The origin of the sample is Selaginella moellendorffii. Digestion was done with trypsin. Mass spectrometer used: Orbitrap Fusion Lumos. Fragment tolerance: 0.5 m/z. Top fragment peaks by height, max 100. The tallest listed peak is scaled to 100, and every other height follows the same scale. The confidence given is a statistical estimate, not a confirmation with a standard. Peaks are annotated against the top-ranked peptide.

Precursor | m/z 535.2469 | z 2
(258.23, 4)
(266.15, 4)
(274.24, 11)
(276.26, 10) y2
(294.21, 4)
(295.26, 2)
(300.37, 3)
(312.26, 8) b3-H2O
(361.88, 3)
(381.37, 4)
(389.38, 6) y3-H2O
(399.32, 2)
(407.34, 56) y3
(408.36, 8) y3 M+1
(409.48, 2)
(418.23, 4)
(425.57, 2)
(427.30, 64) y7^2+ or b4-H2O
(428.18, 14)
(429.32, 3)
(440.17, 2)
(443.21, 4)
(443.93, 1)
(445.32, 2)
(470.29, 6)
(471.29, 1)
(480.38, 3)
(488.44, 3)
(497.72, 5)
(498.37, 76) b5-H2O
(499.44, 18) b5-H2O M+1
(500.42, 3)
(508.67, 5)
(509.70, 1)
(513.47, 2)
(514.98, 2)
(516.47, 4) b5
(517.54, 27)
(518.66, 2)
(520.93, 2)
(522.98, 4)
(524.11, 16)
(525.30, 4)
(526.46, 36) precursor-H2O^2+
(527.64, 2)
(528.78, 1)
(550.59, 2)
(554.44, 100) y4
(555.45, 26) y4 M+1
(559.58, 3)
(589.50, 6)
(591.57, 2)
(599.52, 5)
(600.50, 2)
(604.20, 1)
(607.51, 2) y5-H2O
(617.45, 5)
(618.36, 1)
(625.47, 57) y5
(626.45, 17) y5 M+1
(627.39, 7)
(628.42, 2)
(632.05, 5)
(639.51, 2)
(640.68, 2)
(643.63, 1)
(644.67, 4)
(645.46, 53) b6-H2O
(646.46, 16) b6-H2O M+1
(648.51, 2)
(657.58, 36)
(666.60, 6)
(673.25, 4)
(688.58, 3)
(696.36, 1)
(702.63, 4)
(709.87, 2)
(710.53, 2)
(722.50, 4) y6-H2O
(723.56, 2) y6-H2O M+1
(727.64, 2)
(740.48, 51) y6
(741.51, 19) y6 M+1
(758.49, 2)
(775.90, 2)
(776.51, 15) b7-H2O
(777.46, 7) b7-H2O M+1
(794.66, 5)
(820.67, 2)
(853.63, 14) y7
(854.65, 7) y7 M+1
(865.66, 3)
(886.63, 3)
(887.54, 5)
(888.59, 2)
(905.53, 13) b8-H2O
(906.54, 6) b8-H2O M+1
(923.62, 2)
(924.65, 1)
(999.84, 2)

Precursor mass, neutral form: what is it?
Neutral mass: 1068.479 Da; formula: (m/z − 1.00728) × 2.

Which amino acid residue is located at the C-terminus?
Lysine (K)

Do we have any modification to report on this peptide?
No.

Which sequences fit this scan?
ESLDAFMEK, 0.99

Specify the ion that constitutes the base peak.
The peak at m/z 554.44 is y4: the last 4 residues (FMEK), charge 1+.